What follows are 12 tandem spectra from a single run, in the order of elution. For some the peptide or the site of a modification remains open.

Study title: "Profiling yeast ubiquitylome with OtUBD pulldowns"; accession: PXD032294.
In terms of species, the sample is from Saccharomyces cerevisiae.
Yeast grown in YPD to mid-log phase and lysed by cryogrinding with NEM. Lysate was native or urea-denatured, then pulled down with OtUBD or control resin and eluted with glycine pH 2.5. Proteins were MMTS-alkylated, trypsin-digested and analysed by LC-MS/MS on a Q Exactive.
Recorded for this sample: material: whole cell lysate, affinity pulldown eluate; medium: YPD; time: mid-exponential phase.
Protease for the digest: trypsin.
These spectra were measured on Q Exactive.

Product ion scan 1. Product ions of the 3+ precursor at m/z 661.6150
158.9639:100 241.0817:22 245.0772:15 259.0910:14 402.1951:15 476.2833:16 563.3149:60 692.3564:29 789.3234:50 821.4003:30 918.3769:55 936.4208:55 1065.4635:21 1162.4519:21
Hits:
1. KSEDAEEEEDEESSNKK | 90%
Bonds covered: 7 of 16; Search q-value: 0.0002; Organism: Saccharomyces cerevisiae
Peak identities:
158.9639 100 ?
241.0817 22 EE-H2O internal
245.0772 15 ED internal
259.0910 14 EE internal
402.1951 15 y7-H2O(2+)
476.2833 16 y4
563.3149 60 y5
692.3564 29 y6
789.3234 50 b7
821.4003 30 y7
918.3769 55 b8
936.4208 55 y8
1065.4635 21 y9
1162.4519 21 b10

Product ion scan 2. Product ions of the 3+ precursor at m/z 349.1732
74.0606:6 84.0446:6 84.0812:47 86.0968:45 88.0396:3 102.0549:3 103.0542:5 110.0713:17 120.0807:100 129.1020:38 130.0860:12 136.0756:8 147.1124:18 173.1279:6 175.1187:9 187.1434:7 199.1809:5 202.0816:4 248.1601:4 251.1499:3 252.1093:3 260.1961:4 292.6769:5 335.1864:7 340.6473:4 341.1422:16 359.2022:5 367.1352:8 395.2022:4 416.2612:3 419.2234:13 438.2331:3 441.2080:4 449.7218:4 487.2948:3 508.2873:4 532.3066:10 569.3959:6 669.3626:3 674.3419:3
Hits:
1. FDNHIGNTK | 99%
Bonds covered: 6 of 8; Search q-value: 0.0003; Organism: Saccharomyces cerevisiae
Peak identities:
74.0606 6 y1(2+)
84.0446 6 ?
84.0812 47 imm. K-NH3
86.0968 45 imm. L/I
88.0396 3 imm. D
102.0549 3 ?
103.0542 5 ?
110.0713 17 imm. H
120.0807 100 imm. F
129.1020 38 y1-H2O
130.0860 12 y1-NH3
136.0756 8 ?
147.1124 18 y1
173.1279 6 ?
175.1187 9 ?
187.1434 7 ?
199.1809 5 ?
202.0816 4 ?
248.1601 4 y2
251.1499 3 HI internal
252.1093 3 NH internal
260.1961 4 ?
292.6769 5 ?
335.1864 7 y6(2+)
340.6473 4 ?
341.1422 16 ?
359.2022 5 ?
367.1352 8 DNH internal
395.2022 4 ?
416.2612 3 ?
419.2234 13 y4
438.2331 3 ?
441.2080 4 y8-NH3(2+)
449.7218 4 y8(2+)
487.2948 3 ?
508.2873 4 ?
532.3066 10 y5
569.3959 6 ?
669.3626 3 y6
674.3419 3 ?

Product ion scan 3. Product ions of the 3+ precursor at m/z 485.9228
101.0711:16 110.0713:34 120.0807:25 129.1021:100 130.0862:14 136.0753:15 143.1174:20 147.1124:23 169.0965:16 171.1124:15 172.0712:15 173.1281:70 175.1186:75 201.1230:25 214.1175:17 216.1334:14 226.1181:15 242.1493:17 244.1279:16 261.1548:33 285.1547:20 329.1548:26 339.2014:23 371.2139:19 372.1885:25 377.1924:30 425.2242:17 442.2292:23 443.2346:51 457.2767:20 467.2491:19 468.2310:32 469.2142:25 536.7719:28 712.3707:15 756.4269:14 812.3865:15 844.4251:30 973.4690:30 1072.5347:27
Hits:
1. VNGIVETNRPDNK | 99%
Bonds covered: 7 of 12; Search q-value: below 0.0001; Organism: Saccharomyces cerevisiae
Peak identities:
101.0711 16 ?
110.0713 34 ?
120.0807 25 ?
129.1021 100 y1-H2O
130.0862 14 y1-NH3
136.0753 15 ?
143.1174 20 ?
147.1124 23 y1
169.0965 16 ?
171.1124 15 ?
172.0712 15 ?
173.1281 70 ?
175.1186 75 ?
201.1230 25 ?
214.1175 17 b2
216.1334 14 ?
226.1181 15 ?
242.1493 17 ?
244.1279 16 y2-NH3
261.1548 33 y2
285.1547 20 NGI internal
329.1548 26 ?
339.2014 23 ?
371.2139 19 ?
372.1885 25 y6(2+)
377.1924 30 ?
425.2242 17 ?
442.2292 23 ?
443.2346 51 ?
457.2767 20 ?
467.2491 19 ?
468.2310 32 ?
469.2142 25 ?
536.7719 28 y9(2+)
712.3707 15 ?
756.4269 14 ?
812.3865 15 ?
844.4251 30 y7
973.4690 30 y8
1072.5347 27 y9

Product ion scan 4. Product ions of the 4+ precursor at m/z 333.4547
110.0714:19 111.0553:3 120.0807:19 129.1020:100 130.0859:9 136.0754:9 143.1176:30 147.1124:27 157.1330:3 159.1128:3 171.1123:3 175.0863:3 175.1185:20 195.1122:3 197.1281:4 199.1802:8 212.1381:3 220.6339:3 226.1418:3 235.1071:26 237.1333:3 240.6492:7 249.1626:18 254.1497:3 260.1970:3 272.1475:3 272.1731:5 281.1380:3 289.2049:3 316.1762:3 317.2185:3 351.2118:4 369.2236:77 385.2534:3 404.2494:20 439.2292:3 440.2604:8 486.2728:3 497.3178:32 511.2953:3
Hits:
1. TKLQLVHINHK | 60%
Peak identities:
110.0714 19 imm. H
111.0553 3 ?
120.0807 19 ?
129.1020 100 y1-H2O
130.0859 9 y1-NH3
136.0754 9 ?
143.1176 30 ?
147.1124 27 y1
157.1330 3 ?
159.1128 3 ?
171.1123 3 ?
175.0863 3 ?
175.1185 20 ?
195.1122 3 ?
197.1281 4 ?
199.1802 8 ?
212.1381 3 b2-H2O
220.6339 3 ?
226.1418 3 ?
235.1071 26 ?
237.1333 3 ?
240.6492 7 ?
249.1626 18 ?
254.1497 3 ?
260.1970 3 ?
272.1475 3 ?
272.1731 5 ?
281.1380 3 ?
289.2049 3 ?
316.1762 3 ?
317.2185 3 ?
351.2118 4 ?
369.2236 77 ?
385.2534 3 ?
404.2494 20 ?
439.2292 3 ?
440.2604 8 ?
486.2728 3 y8-NH3(2+)
497.3178 32 ?
511.2953 3 y4

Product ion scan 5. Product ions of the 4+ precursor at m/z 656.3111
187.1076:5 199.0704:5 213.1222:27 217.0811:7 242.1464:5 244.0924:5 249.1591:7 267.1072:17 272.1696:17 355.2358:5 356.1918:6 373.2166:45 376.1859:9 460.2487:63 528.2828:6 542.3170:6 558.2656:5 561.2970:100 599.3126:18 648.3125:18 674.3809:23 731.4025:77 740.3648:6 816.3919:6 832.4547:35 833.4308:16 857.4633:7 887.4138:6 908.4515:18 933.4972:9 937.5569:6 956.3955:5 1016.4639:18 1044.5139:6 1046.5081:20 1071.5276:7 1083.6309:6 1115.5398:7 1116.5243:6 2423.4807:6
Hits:
1. KKNESNDAEVSENEDTTGLTSPTR | 90%
Bonds covered: 11 of 23; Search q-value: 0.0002; Organism: Saccharomyces cerevisiae
Peak identities:
187.1076 5 VS internal
199.0704 5 ES-H2O internal
213.1222 27 ?
217.0811 7 ES internal
242.1464 5 ?
244.0924 5 NE internal
249.1591 7 ?
267.1072 17 ?
272.1696 17 ?
355.2358 5 ?
356.1918 6 y3-NH3
373.2166 45 y3
376.1859 9 ?
460.2487 63 y4
528.2828 6 ?
542.3170 6 ?
558.2656 5 b10(2+)
561.2970 100 y5
599.3126 18 ?
648.3125 18 ?
674.3809 23 y6
731.4025 77 y7
740.3648 6 ?
816.3919 6 b7
832.4547 35 y8
833.4308 16 ?
857.4633 7 ?
887.4138 6 b8
908.4515 18 ?
933.4972 9 y9
937.5569 6 ?
956.3955 5 ?
1016.4639 18 b9
1044.5139 6 ?
1046.5081 20 ?
1071.5276 7 ?
1083.6309 6 ?
1115.5398 7 b10
1116.5243 6 ?
2423.4807 6 ?

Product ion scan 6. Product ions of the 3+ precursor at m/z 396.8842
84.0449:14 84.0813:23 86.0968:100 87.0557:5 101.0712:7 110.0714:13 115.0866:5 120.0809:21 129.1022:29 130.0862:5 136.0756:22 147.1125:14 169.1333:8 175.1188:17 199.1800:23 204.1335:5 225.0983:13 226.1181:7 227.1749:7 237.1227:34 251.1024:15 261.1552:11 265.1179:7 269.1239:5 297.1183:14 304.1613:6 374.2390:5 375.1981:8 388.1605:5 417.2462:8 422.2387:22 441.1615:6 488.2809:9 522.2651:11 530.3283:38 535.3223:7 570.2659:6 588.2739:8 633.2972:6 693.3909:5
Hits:
1. LSHYSINLNK | 99%
Bonds covered: 5 of 9; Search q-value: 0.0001; Organism: Saccharomyces cerevisiae
Peak identities:
84.0449 14 ?
84.0813 23 imm. K-NH3
86.0968 100 imm. L/I
87.0557 5 imm. N
101.0712 7 ?
110.0714 13 imm. H
115.0866 5 ?
120.0809 21 ?
129.1022 29 y1-H2O
130.0862 5 y1-NH3
136.0756 22 imm. Y
147.1125 14 y1
169.1333 8 ?
175.1188 17 ?
199.1800 23 ?
204.1335 5 ?
225.0983 13 ?
226.1181 7 ?
227.1749 7 ?
237.1227 34 ?
251.1024 15 ?
261.1552 11 y2
265.1179 7 ?
269.1239 5 ?
297.1183 14 ?
304.1613 6 ?
374.2390 5 y3
375.1981 8 ?
388.1605 5 SHY internal
417.2462 8 ?
422.2387 22 ?
441.1615 6 ?
488.2809 9 y4
522.2651 11 ?
530.3283 38 ?
535.3223 7 ?
570.2659 6 b5-H2O
588.2739 8 b5
633.2972 6 ?
693.3909 5 ?

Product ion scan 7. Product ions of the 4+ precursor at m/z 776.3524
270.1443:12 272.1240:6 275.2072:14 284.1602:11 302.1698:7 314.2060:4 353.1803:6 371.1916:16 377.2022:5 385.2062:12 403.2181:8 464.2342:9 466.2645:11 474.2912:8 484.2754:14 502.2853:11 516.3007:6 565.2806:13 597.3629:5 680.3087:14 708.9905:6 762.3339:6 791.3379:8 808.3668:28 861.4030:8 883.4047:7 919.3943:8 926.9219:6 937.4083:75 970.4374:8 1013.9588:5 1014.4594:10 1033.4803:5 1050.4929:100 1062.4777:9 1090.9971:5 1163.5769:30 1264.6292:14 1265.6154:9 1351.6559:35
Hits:
1. SLSSAQSSSSGPSSSSEEDDSRDIESLDKK | 60%
Peak identities:
270.1443 12 b3-H2O
272.1240 6 ?
275.2072 14 y2
284.1602 11 ?
302.1698 7 ?
314.2060 4 ?
353.1803 6 ?
371.1916 16 ?
377.2022 5 ?
385.2062 12 ?
403.2181 8 ?
464.2342 9 ?
466.2645 11 ?
474.2912 8 ?
484.2754 14 ?
502.2853 11 ?
516.3007 6 ?
565.2806 13 ?
597.3629 5 ?
680.3087 14 ?
708.9905 6 ?
762.3339 6 ?
791.3379 8 ?
808.3668 28 ?
861.4030 8 ?
883.4047 7 y15(2+)
919.3943 8 ?
926.9219 6 y16(2+)
937.4083 75 ?
970.4374 8 y17(2+)
1013.9588 5 y18(2+)
1014.4594 10 y18(2+) M+1
1033.4803 5 ?
1050.4929 100 ?
1062.4777 9 y19(2+)
1090.9971 5 y20(2+)
1163.5769 30 ?
1264.6292 14 ?
1265.6154 9 ?
1351.6559 35 ?

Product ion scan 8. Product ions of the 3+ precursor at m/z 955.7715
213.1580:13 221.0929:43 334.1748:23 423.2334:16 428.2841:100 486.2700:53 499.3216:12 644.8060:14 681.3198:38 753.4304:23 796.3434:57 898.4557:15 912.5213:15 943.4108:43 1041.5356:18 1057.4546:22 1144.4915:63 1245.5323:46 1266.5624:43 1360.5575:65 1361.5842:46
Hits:
1. GYIPPYKPAVSNSMDTSNFDEEFTR | 90%
Bonds covered: 10 of 24; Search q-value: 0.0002; Organism: Saccharomyces cerevisiae
Peak identities:
213.1580 13 ?
221.0929 43 b2
334.1748 23 b3
423.2334 16 y3
428.2841 100 ?
486.2700 53 PPYK internal
499.3216 12 ?
644.8060 14 ?
681.3198 38 y5
753.4304 23 ?
796.3434 57 y6
898.4557 15 ?
912.5213 15 ?
943.4108 43 y7
1041.5356 18 ?
1057.4546 22 y8
1144.4915 63 y9
1245.5323 46 y10
1266.5624 43 y22(2+)
1360.5575 65 y11
1361.5842 46 ?

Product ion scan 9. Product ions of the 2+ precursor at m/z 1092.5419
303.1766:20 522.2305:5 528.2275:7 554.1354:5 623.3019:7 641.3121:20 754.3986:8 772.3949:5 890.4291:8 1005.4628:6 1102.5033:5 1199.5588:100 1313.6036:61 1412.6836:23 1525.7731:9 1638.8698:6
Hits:
1. SLDETLLVNPPDSLASNDQR | 90%
Bonds covered: 9 of 19; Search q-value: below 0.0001; Organism: Saccharomyces cerevisiae
Peak identities:
303.1766 20 y2
522.2305 5 ?
528.2275 7 b5-H2O
554.1354 5 ?
623.3019 7 ?
641.3121 20 b6-H2O
754.3986 8 b7-H2O
772.3949 5 b7
890.4291 8 y8
1005.4628 6 y9
1102.5033 5 y10
1199.5588 100 y11
1313.6036 61 y12
1412.6836 23 y13
1525.7731 9 y14
1638.8698 6 y15

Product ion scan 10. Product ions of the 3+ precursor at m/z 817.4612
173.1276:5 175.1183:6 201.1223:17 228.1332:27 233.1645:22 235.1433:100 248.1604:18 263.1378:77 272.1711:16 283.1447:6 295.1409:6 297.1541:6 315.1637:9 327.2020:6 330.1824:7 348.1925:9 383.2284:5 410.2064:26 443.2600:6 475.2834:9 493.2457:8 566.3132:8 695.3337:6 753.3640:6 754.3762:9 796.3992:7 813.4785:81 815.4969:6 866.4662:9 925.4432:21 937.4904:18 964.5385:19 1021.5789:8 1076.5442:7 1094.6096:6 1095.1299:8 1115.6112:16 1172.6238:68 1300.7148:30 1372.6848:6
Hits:
1. VYFISILNSIKPFDPQINITK | 90%
Bonds covered: 8 of 20; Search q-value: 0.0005; Organism: Saccharomyces cerevisiae
Peak identities:
173.1276 5 IS-CO internal
175.1183 6 ?
201.1223 17 IS internal
228.1332 27 LN internal
233.1645 22 ?
235.1433 100 a2
248.1604 18 y2
263.1378 77 b2
272.1711 16 ?
283.1447 6 ?
295.1409 6 ?
297.1541 6 LNS-H2O internal
315.1637 9 LNS internal
327.2020 6 ?
330.1824 7 ?
348.1925 9 FIS internal
383.2284 5 ?
410.2064 26 b3
443.2600 6 NSIK internal
475.2834 9 y4
493.2457 8 ?
566.3132 8 ?
695.3337 6 ?
753.3640 6 ?
754.3762 9 ?
796.3992 7 ?
813.4785 81 y7
815.4969 6 ?
866.4662 9 ?
925.4432 21 ?
937.4904 18 ?
964.5385 19 y17(2+)
1021.5789 8 ?
1076.5442 7 ?
1094.6096 6 y19(2+)
1095.1299 8 ?
1115.6112 16 ?
1172.6238 68 y10
1300.7148 30 y11
1372.6848 6 ?

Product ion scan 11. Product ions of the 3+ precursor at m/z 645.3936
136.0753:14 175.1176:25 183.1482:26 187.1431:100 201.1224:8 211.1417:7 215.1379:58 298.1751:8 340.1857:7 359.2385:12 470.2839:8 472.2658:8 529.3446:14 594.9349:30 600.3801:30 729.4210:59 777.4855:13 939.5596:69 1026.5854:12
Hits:
1. TILGPILSLSPIEAAVAIR | 90%
Bonds covered: 8 of 18; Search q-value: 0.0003; Organism: Saccharomyces cerevisiae
Peak identities:
136.0753 14 ?
175.1176 25 y1
183.1482 26 PI-CO internal
187.1431 100 a2
201.1224 8 LS internal
211.1417 7 PI internal
215.1379 58 b2
298.1751 8 LSP internal
340.1857 7 PIE internal
359.2385 12 y3
470.2839 8 y9(2+)
472.2658 8 ?
529.3446 14 y5
594.9349 30 ?
600.3801 30 y6
729.4210 59 y7
777.4855 13 b8-H2O
939.5596 69 y9
1026.5854 12 y10

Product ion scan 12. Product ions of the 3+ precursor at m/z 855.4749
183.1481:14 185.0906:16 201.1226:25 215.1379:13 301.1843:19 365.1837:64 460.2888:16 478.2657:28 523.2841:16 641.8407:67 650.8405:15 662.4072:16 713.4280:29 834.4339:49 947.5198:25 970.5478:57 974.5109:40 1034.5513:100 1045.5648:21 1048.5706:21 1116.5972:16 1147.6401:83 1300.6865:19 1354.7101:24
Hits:
1. KFAINVATEAATTVLSIDQIIM[Oxidation]AK | 90%
Bonds covered: 9 of 23; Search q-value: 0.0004; Organism: Saccharomyces cerevisiae
Peak identities:
183.1481 14 ?
185.0906 16 ?
201.1226 25 y2-NH3
215.1379 13 ?
301.1843 19 y3-CH4SO
365.1837 64 y3
460.2888 16 b4
478.2657 28 y4
523.2841 16 b10(2+)
641.8407 67 ?
650.8405 15 b13-H2O(2+)
662.4072 16 ?
713.4280 29 ?
834.4339 49 y7
947.5198 25 y8
970.5478 57 y9-CH4SO
974.5109 40 ?
1034.5513 100 y9
1045.5648 21 b10
1048.5706 21 ?
1116.5972 16 b11
1147.6401 83 y10
1300.6865 19 b13-H2O
1354.7101 24 ?